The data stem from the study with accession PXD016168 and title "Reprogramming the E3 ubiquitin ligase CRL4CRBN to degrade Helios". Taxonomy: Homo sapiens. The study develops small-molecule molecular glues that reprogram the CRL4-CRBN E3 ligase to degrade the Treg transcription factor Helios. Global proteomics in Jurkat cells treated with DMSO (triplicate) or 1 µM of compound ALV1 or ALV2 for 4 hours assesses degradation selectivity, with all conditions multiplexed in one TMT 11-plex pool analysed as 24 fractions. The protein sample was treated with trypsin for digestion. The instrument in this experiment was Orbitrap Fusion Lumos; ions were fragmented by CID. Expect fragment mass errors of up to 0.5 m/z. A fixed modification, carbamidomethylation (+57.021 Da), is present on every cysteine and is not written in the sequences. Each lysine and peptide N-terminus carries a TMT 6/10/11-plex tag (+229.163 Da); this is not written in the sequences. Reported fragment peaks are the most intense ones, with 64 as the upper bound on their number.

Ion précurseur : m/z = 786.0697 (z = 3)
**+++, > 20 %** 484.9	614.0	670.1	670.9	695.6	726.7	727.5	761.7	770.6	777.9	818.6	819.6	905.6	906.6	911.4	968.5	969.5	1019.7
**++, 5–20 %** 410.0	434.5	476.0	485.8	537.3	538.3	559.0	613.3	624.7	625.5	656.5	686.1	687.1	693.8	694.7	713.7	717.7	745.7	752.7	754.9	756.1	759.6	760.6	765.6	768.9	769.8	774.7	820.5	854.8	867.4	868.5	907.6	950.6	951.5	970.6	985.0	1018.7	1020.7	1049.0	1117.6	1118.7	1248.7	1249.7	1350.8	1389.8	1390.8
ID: DHAQGETPCLLSPALFQSR
Chance of being right: 90%
PTMs: only the fixed ones
Formula: C99[13C]4H163N28[15N]O32S
Calculated mass: 2355.1844 Da
Error: +1.2 ppm
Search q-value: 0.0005
Taxon: Homo sapiens
Neutral mass: 2355.187 Da
Peak annotations: [(537.3, "y4"), (818.6, "y7"), (410.0, "y7++"), (905.6, "y8"), (1018.7, "y9"), (745.7, "y13++"), (867.4, "b6"), (434.5, "b6++"), (968.5, "b7"), (484.9, "b7++"), (613.3, "b9++"), (670.1, "b10++"), (726.7, "b11++"), (769.8, "b12++"), (686.1, "y12-H2O++"), (950.6, "b7-H2O"), (717.7, "b11-H2O++")]